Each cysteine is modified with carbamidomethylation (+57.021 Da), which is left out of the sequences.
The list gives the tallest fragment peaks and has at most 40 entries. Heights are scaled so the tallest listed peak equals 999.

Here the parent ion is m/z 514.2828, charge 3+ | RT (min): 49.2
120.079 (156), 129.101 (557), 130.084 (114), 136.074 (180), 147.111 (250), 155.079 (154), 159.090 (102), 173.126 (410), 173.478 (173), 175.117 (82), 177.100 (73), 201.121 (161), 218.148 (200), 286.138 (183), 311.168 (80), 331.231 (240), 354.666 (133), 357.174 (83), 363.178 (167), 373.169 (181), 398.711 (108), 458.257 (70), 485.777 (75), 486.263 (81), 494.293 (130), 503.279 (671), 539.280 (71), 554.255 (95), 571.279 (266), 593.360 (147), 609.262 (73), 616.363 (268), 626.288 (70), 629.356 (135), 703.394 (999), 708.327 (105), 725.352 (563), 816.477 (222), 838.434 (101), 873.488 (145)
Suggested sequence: VKNDNPGISIGDIAK (very high)
Modifications: none | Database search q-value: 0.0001 | Precursor neutral mass: 1539.827 Da
Annotation: 129.101 [y1-H2O]; 130.084 [y1-NH3]; 147.111 [y1]; 155.079 [PG internal]; 201.121 [y2-NH3]; 218.148 [y2]; 286.138 [b5++]; 331.231 [y3]; 354.666 [b7-NH3++]; 357.174 [GDIA internal]; 363.178 [b7++]; 373.169 [SIGD internal]; 485.777 [y10++]; 503.279 [y5]; 539.280 [b11-H2O++]; 554.255 [b5-NH3]; 571.279 [b5]; 616.363 [y6]; 703.394 [y7]; 708.327 [b7-NH3]; 725.352 [b7]; 816.477 [y8]; 838.434 [b8]; 873.488 [y9]

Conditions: The sample originates from Labeo rohita. SDS lysis, FASP trypsin digestion, C18 tip cleanup; 1 ug peptides on Easy-nLC 1200 with Orbitrap Fusion, 120 min gradient, DDA, label-free quantification. Sample details: material: intestine tissue; treatment: vehicle (PBS injection); time: 48 hours post infection. Protease for the digest: trypsin. These are HCD spectra acquired on Orbitrap Fusion.